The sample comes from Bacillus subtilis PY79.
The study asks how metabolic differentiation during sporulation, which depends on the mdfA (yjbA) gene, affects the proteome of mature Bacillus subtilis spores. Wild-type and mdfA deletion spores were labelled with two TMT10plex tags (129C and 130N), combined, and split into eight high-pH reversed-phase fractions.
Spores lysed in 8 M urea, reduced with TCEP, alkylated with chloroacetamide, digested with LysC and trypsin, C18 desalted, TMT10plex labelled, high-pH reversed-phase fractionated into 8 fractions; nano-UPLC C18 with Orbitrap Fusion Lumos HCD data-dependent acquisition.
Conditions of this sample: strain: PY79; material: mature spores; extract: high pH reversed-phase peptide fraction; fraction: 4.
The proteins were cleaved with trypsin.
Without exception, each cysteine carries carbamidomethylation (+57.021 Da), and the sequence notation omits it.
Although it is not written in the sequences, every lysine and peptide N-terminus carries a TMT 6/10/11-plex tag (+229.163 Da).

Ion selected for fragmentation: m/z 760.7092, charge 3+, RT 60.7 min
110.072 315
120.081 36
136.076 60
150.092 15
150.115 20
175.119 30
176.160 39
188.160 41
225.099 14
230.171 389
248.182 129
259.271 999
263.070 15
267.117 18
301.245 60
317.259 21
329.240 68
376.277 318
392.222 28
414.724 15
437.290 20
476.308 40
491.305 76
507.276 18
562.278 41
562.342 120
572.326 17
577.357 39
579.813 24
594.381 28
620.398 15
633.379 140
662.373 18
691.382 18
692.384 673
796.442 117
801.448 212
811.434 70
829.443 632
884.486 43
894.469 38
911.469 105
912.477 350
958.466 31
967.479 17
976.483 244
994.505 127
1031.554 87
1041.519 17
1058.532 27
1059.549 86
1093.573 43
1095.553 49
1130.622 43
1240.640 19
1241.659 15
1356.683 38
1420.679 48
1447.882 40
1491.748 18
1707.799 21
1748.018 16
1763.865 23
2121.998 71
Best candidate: VFTDHM[+15.9949]FVM[+15.9949]DYAADK
Match probability: 99%
Modifications: oxidation on M6 and oxidation on M9 | Formula: C97[13C]8H156N20[15N]2O30S2 | Theoretical neutral mass: 2279.1008 Da | Mass error: +2.2 ppm | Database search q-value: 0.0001 | From protein: Branched-chain-amino-acid aminotransferase 2 (ilvK, P39576) | Protein positions: 28-42 | Species: Bacillus subtilis | Observed mass: 2279.106 Da
Matched peaks: 110.072 [imm H], 120.081 [imm F], 136.076 [imm Y], 230.171 [tag ion], 263.070 [int. M[+15.9949]D], 301.245 [a1], 329.240 [b1], 376.277 [y1], 476.308 [b2], 491.305 [y2], 562.278 [b7^2], 562.342 [y3], 577.357 [b3], 633.379 [y4], 692.384 [b4], 796.442 [y5], 801.448 [a5], 811.434 [b5-H2O], 829.443 [b5], 911.469 [y6], 912.477 [b6-CH4SO], 958.466 [b6-H2O], 976.483 [b6], 994.505 [y7-CH4SO], 1059.549 [b7-CH4SO], 1093.573 [y8-CH4SO], 1240.640 [y9-CH4SO], 1420.679 [b10-CH4SO]